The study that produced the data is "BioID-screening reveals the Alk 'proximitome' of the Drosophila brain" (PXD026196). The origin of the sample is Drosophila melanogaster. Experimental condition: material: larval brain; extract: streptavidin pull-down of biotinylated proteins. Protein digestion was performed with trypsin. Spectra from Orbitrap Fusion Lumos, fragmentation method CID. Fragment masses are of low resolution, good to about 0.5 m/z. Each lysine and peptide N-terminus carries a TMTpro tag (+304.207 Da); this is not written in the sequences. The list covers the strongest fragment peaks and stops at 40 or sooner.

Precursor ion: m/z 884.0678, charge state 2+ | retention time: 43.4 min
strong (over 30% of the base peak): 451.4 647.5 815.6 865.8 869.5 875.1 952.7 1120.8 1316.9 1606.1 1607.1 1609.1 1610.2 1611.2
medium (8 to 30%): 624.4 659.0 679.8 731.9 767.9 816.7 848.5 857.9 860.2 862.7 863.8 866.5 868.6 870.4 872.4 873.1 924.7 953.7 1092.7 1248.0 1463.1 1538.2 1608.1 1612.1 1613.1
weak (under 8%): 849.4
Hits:
1. SQKPAPVK (0.90)
Mods: only the fixed ones
Chemical formula: C62[13C]21H142N14[15N]6O20
Calculated monoisotopic mass: 1766.1236 Da
Precursor error: -1.4 ppm
Intensity explained: 50%
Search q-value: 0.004
Matched peaks: 451.4 (y1+) | 624.4 (y6++) | 647.5 (y3+) | 659.0 (b7++) | 815.6 (y5+) | 816.7 (y5+ 13C) | 875.1 (prec-H2O++) | 924.7 (a3+) | 952.7 (b3+) | 953.7 (b3+ 13C) | 1092.7 (a5+) | 1120.8 (b5+) | 1248.0 (y6+) | 1316.9 (b7+)